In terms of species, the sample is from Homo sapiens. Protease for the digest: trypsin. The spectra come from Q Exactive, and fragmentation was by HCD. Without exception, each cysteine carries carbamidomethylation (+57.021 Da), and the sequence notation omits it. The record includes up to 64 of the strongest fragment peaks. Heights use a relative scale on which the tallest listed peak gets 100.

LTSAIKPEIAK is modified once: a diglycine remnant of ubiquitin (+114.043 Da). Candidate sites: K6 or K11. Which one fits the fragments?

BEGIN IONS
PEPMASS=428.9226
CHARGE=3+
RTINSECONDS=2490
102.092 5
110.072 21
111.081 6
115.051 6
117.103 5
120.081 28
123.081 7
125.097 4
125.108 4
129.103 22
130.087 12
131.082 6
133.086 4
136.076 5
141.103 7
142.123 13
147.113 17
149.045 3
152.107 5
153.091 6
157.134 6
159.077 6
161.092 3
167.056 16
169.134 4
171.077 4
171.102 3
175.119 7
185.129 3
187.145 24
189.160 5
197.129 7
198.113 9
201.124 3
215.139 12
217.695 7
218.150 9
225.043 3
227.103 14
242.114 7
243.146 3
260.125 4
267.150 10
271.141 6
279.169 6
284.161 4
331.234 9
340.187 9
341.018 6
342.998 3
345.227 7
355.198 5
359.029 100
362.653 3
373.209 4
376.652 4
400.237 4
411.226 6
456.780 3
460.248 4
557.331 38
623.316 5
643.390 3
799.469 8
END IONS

What is seen for y1 at 147.113, y2 at 218.150 and y5 at 557.331 fits K6 and does not fit K11. Result: site K6, LTSAIK[GG]PEIAK.

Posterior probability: 0.99
Labelled peaks: 147.113 y1, 218.150 y2, 331.234 y3, 557.331 y5, 279.169 y5^2+, 799.469 y6, 400.237 y6^2+, 456.780 y7^2+, 215.139 b2, 373.209 b4, 129.103 y1-H2O, 130.087 y1-NH3, 201.124 y2-NH3, 197.129 b2-H2O, 284.161 b3-H2O, 355.198 b4-H2O, 187.145 a2, 242.114 TSA-H2O internal, 260.125 TSA internal, 340.187 PEI internal, 411.226 PEIA internal